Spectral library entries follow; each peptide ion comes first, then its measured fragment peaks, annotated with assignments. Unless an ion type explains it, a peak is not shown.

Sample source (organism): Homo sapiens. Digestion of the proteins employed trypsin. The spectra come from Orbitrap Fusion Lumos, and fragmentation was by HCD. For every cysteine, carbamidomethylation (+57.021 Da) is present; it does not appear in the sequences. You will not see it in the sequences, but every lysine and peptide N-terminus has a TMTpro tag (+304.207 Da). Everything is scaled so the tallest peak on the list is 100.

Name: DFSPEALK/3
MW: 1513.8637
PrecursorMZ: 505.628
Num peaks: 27
120.081 2 imm F
157.133 5 int(AL-CO)
185.128 2 int(AL)
199.107 10 int(PE-CO)
227.102 28 int(PE)
282.705 5 y2 2+
298.139 11 int(PEA)
305.214 7 tag ion
392.246 3 a1
420.241 15 b1
422.266 4 y5-H2O 2+
431.271 9 y5 2+
451.319 100 y1
539.314 3 a2
564.403 41 y2
567.309 20 b2
626.346 9 a3
635.440 30 y3
636.330 38 b3-H2O
654.341 90 b3
746.472 5 y4-H2O
764.483 9 y4
852.440 4 a5
861.535 3 y5
880.435 26 b5
923.478 3 a6
951.472 22 b6
Estimated confidence: 99%

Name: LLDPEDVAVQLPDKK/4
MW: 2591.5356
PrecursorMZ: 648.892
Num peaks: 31
143.117 2 int(VA-CO)
171.112 3 int(VA)
199.107 2 int(PE-CO)
227.102 4 int(PE)
228.134 5 int(VQ)
299.171 3 int(AVQ)
305.214 5 tag ion
324.118 2 int(DPE-H2O)
342.129 29 int(DPE)
365.905 4 y4 3+
418.298 10 b1
442.314 10 y2 2+
451.319 17 y1
457.156 4 int(DPED)
499.828 3 y3 2+
531.382 13 b2
548.353 100 y4 2+
604.896 20 y5 2+
646.408 58 b3
659.919 2 y6-H2O 2+
660.413 9 y6-NH3 2+
668.925 17 y6 2+
718.459 12 y7 2+
753.977 7 y8 2+
861.024 2 y10 2+
872.501 5 b5
987.529 42 b6
1086.599 6 b7
1095.699 4 y4
1157.634 9 b8
1256.703 3 b9
Estimated confidence: 99%